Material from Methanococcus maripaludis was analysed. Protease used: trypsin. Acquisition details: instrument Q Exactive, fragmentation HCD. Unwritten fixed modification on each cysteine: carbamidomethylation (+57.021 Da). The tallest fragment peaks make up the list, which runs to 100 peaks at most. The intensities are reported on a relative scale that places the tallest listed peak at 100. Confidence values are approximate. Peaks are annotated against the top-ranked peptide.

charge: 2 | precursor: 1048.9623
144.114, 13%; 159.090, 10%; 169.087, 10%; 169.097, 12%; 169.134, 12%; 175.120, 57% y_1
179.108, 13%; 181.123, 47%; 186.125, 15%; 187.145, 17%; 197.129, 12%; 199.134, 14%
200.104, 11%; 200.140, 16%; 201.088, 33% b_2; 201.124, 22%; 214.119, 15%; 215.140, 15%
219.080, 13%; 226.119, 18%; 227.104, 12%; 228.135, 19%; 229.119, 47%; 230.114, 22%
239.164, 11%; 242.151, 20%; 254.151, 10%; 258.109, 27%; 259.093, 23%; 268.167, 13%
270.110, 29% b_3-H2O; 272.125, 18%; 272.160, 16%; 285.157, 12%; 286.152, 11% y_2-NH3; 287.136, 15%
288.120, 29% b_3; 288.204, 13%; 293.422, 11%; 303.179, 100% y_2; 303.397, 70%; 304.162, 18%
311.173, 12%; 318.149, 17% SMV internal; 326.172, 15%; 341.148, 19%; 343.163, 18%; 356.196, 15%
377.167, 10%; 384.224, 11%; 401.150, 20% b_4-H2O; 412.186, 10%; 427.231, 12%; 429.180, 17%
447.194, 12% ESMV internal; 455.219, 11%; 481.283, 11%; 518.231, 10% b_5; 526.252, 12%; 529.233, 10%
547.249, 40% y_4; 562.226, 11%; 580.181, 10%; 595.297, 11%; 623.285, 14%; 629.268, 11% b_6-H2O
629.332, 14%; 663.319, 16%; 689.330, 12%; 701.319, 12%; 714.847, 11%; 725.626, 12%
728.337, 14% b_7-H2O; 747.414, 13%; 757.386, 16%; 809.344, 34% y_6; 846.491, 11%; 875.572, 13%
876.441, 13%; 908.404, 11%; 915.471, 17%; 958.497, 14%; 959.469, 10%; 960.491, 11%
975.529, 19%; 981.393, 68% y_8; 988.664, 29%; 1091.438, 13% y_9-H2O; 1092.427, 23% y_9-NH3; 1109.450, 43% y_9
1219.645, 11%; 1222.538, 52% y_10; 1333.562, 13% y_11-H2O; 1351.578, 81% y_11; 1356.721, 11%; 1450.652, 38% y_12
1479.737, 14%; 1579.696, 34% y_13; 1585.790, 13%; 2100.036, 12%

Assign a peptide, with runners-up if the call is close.
1. AESMVEVEIQGDFDEDQR - 99%